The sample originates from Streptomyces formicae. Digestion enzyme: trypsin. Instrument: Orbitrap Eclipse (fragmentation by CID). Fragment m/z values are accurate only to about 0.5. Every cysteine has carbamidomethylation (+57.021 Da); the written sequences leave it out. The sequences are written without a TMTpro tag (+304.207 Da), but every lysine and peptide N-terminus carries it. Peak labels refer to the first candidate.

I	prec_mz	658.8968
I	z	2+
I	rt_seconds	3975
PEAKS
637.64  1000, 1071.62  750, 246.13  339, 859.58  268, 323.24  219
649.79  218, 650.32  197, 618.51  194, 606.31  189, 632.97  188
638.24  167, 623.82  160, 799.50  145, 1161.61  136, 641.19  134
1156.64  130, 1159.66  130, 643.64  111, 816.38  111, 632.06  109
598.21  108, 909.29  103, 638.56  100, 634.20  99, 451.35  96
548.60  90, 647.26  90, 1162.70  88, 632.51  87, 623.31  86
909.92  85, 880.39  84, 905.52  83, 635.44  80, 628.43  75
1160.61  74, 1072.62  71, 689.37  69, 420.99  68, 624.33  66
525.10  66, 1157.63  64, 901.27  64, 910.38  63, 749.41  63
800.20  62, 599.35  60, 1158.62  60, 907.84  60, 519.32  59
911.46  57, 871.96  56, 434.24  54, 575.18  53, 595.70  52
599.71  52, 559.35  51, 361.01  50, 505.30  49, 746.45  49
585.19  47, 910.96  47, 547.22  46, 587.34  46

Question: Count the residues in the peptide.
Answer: The peptide is 10 residues long.

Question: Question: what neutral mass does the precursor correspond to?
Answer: Neutral mass: 1315.779 Da; formula: (m/z − 1.00728) × 2.

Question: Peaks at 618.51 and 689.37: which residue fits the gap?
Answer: Taking the difference yields 70.86, in agreement with alanine (A), residue mass 71.04.

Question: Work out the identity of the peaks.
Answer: y2 (246.13), y3 (361.01), y6 (628.43), b2 (519.32), b3 (618.51), b4 (689.37), b5 (746.45), b6 (859.58), b8 (1071.62), p-H2O^2 (649.79), b8 M+1 (1072.62)

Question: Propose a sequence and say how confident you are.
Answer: {"TLVAGIPDAR": "high"}